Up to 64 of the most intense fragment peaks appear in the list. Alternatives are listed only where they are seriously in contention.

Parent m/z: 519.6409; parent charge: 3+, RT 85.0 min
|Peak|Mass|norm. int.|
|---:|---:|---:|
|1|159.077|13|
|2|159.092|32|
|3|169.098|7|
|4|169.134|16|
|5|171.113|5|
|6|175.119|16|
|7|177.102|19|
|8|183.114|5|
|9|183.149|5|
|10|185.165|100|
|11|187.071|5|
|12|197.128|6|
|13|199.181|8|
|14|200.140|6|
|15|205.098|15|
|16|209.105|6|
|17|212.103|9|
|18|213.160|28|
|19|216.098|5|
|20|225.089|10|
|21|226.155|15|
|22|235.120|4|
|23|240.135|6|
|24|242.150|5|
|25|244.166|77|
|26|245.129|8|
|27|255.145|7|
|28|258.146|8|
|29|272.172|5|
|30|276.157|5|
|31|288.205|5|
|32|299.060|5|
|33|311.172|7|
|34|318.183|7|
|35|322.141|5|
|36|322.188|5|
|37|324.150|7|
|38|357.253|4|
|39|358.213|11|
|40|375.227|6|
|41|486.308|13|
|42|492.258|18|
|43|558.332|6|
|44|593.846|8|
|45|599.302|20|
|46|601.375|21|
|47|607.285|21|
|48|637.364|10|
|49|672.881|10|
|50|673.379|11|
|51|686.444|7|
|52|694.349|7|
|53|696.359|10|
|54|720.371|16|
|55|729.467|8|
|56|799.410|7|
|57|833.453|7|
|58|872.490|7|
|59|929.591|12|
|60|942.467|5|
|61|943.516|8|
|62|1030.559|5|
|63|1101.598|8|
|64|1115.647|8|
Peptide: LVASAGESLKPFLPK, 0.99
Modifications: none
Elemental formula: C73H121N17O20
Mass error: +2.2 ppm
Bonds covered: 9 of 14
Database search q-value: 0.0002
From protein: Proteasome-associated protein ECM29-like protein (A0A8R2R823)
Measured neutral mass: 1555.901 Da
Stretches of unproven order: L1-V2, G6-E7, S8-L9, P11-F12, P14-K15
Fragment annotation: a2 (185.17), b2 (213.16), internal-SAG (216.10), y2-18 (226.16), internal-VAS-18 (240.14), y2 (244.17), internal-VAS (258.15), y3 (357.25), internal-PFL (358.21), y4-18 (486.31), y10^2 (558.33), y11^2 (593.85), y5 (601.38), y12^2 (637.36), y13^2 (672.88), y13^2 iso1 (673.38), y6 (729.47), y8 (929.59), y10 (1115.65)

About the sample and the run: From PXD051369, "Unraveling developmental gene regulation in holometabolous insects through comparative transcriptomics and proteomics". Sample: Bombyx mori. Recorded for this sample: material: whole animal; time: egg, freshly laid (white); stage: egg. The digesting enzyme was trypsin. Acquisition: HCD on Orbitrap Exploris 480.